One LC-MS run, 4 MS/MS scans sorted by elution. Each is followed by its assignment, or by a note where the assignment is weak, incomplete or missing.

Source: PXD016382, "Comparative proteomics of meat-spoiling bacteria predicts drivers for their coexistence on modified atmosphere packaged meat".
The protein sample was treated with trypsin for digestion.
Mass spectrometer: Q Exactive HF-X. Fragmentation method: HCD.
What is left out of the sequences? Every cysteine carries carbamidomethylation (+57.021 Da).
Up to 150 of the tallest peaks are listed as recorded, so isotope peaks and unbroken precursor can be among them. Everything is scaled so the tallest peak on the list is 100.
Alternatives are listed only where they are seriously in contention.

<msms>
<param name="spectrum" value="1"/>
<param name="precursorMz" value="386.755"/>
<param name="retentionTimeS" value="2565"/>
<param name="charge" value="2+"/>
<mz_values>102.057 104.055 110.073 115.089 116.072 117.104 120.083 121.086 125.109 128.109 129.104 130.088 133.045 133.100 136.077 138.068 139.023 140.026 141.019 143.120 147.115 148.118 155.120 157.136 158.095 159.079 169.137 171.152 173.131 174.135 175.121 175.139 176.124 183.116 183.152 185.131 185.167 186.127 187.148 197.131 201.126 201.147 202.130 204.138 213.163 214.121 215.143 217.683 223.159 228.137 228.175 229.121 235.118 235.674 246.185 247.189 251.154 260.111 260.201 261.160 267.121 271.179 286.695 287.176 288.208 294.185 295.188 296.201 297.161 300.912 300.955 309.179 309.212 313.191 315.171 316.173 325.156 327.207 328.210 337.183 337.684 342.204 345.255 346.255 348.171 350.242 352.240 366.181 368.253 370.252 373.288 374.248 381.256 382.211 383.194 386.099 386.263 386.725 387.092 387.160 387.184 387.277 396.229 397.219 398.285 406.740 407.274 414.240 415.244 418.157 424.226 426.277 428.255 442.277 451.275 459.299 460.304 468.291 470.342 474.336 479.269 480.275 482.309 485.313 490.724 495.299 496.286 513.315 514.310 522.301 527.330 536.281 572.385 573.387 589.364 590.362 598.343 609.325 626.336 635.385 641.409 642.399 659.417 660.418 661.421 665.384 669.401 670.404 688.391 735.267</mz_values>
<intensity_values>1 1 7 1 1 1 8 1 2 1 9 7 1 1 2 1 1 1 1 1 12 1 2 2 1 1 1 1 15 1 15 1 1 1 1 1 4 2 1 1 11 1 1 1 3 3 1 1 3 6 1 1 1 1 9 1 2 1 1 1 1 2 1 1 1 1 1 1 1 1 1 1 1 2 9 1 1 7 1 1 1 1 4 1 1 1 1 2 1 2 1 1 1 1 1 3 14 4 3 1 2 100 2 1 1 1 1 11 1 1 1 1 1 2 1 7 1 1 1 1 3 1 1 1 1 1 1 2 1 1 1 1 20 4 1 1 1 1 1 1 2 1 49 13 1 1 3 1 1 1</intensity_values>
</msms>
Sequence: LSLNVVK
Confidence: near certain, 98%
Fragment assignments: y1-H2O (129.104), y1-NH3 (130.088), y1 (147.115), y1 isotope (148.118), a2 (173.131), a2 isotope (174.135), b2-H2O (183.116), internal NV-CO (186.127), b2 (201.126), b2 isotope (202.130), internal NV (214.121), internal LN (228.137), y2-H2O (228.175), y2 (246.185), y2 isotope (247.189), y5 2+ (286.695), b3-H2O (296.201), internal SLN-H2O (297.161), internal NVV (313.191), internal SLN (315.171), internal SLN isotope (316.173), internal LNV (327.207), internal LNV isotope (328.210), y3 (345.255), y3 isotope (346.255), internal SLNV (414.240), internal SLNV isotope (415.244), internal LNVV (426.277), b4 (428.255), y4-NH3 (442.277), y4 (459.299), y4 isotope (460.304), b5 (527.330), y5 (572.385), y5 isotope (573.387), y6-H2O (641.409), y6 (659.417), y6 isotope (660.418), y6 2nd isotope (661.421)

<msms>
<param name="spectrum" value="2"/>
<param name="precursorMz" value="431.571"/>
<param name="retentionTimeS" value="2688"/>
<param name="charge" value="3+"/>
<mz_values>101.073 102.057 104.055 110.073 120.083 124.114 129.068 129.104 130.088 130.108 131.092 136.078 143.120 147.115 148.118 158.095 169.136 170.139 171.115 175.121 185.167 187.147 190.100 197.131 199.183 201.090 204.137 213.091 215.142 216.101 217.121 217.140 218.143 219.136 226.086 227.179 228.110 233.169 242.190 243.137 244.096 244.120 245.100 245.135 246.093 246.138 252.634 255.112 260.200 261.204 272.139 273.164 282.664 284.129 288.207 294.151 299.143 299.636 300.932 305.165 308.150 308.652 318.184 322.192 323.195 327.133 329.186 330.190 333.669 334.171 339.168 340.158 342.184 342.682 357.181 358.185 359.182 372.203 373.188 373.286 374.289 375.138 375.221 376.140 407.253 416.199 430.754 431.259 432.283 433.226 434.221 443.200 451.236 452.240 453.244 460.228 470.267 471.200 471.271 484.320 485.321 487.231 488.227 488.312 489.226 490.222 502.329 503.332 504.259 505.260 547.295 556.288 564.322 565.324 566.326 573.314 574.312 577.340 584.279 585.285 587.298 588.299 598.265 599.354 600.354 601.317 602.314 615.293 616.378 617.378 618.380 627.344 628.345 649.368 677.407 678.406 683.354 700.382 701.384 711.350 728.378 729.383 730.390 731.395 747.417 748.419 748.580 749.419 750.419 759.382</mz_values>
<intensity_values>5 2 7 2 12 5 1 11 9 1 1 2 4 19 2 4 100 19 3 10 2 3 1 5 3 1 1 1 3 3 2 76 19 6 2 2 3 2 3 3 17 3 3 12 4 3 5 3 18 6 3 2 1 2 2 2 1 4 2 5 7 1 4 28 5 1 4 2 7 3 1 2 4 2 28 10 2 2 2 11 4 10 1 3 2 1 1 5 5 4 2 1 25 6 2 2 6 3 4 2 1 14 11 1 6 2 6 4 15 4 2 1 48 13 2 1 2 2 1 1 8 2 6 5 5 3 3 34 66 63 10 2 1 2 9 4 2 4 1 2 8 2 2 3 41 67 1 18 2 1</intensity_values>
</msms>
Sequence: unidentified

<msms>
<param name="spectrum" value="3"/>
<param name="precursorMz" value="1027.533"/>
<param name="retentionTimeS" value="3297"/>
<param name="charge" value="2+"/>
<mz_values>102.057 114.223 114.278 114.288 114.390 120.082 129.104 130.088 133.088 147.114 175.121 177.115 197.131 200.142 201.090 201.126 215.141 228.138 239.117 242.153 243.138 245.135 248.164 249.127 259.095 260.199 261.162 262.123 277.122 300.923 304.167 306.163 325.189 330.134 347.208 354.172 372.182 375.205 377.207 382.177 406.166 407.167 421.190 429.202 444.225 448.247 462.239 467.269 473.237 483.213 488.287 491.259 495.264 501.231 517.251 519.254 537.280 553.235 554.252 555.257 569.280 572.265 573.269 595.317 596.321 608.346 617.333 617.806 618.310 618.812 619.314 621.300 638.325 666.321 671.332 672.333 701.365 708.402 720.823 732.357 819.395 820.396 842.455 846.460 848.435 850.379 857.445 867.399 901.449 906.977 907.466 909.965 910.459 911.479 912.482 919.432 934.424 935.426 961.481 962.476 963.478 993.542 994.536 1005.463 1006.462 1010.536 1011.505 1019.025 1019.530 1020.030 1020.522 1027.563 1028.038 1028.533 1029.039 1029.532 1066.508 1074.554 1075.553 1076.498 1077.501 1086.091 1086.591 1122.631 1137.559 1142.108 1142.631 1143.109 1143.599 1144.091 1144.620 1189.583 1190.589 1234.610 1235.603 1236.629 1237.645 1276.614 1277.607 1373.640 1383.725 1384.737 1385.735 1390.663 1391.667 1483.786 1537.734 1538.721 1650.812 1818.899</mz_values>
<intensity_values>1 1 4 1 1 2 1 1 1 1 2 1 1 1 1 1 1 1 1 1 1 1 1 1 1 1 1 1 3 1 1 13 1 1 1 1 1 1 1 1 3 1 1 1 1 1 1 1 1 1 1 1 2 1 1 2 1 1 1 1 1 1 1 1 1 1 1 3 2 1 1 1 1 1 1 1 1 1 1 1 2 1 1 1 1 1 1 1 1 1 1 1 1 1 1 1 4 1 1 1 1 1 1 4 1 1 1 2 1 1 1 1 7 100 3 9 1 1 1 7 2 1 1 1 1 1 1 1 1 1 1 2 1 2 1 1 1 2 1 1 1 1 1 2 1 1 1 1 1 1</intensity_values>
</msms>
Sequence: EIEEAVFDKDGLLFAETK
Confidence: very likely, 90%
Fragment assignments: a1 (102.057), imm(F) (120.082), y1-H2O (129.104), y1-NH3 (130.088), y1 (147.114), a2 (215.141), b2 (243.138), y2 (248.164), b3-H2O (354.172), b3 (372.182), y3 (377.207), y4 (448.247), b4-H2O (483.213), b4 (501.231), b5-H2O (554.252), b5 (572.265), b5 isotope (573.269), y5 (595.317), b6 (671.332), b6 isotope (672.333), y6 (708.402), y9 (993.542), p-NH3 2+ (1019.025), p-NH3 2+ isotope (1019.530), p-NH3 2+ 2nd isotope (1020.030), y12 (1383.725)

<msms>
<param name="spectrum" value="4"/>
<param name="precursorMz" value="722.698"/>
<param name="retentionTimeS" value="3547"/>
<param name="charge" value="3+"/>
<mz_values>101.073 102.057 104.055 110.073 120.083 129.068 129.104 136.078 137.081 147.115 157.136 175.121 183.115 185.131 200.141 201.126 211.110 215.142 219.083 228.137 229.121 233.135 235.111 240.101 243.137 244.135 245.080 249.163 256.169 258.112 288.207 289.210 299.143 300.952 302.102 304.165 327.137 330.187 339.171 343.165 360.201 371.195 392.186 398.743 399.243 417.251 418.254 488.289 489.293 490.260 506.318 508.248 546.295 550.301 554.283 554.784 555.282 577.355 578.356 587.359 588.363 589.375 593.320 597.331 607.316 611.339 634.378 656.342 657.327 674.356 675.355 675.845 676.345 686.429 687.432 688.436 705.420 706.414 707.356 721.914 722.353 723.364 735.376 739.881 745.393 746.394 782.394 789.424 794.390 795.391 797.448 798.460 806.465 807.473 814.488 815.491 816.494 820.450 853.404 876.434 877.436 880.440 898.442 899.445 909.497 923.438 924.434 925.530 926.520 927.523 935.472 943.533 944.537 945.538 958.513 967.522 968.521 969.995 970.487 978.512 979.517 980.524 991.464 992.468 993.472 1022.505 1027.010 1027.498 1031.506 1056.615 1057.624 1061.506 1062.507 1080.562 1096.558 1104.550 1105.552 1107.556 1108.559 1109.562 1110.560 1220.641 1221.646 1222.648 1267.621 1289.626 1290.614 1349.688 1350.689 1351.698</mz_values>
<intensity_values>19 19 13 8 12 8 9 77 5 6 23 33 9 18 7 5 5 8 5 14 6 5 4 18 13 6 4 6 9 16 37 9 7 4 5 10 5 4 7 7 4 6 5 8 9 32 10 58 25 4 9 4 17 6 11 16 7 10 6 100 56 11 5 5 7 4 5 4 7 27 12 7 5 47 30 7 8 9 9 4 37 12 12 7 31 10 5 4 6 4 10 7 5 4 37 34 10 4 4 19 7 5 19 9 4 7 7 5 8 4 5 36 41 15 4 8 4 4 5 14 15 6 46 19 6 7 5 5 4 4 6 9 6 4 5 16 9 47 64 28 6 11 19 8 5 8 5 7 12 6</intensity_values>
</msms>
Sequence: LNDLFHYQLSDINWM[Oxidation]LK
Confidence: very likely, 90%
Fragment assignments: imm(Q) (101.073), imm(M) (104.055), imm(H) (110.073), imm(F) (120.083), y1-H2O (129.104), imm(Y) (136.078), imm(Y) isotope (137.081), y1 (147.115), a2 (200.141), b2-NH3 (211.110), b2 (228.137), b3 (343.165), y4 (593.320), b10-H2O 2+ (607.316), y5 (707.356), y12 2+ (782.394), y6 (820.450), b14 2+ (880.440), y7 (935.472), y8-CH4SO (958.513), y15 2+ (969.995), y8 (1022.505), y16 2+ (1027.010), b8 (1031.506)
Likely interfering peptide: ALAIHAGATGDEIEQVVAELR, 3+, precursor 721.73. Ions: y1 (175.121), b2 (185.131), b3 (256.169), y2 (288.207), y3 (417.251), y4 (488.289), b5 (506.318), b6 (577.355), y5 (587.359), b7 (634.378), y6 (686.429), b9 (806.465), y7 (814.488), y8 (943.533), b11 (978.512), y9 (1056.615), b12 (1107.556), b13 (1220.641), b14 (1349.688)